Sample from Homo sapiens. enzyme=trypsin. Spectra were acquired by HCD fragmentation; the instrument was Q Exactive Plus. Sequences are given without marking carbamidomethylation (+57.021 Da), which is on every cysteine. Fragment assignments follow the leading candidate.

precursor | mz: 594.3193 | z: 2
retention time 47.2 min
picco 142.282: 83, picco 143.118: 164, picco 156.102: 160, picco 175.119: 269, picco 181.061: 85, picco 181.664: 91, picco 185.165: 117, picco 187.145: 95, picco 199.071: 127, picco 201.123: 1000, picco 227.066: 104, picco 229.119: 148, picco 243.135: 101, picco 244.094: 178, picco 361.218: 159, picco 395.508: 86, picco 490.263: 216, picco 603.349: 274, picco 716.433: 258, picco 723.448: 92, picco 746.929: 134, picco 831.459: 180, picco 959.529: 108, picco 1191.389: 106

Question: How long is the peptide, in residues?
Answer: Number of residues: 10.

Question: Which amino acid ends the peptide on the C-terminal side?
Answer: R, arginine.

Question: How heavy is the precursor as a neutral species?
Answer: By the relation M = (m/z − 1.00728) × 2, M is 1186.624 Da.

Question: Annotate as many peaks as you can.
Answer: 175.119 (y1), 201.123 (a2), 229.119 (b2), 243.135 (int LE), 244.094 (int QD), 361.218 (y3), 490.263 (y4), 603.349 (y5), 716.433 (y6), 831.459 (y7)

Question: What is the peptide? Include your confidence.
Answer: DIQDLLESVR (secure)

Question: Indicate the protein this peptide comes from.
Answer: Cytospin-A (SPECC1L, Q69YQ0), residues 604 to 613.

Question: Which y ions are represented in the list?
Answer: y1, y3, y4, y5, y6 and y7.

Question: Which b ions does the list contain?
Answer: b2.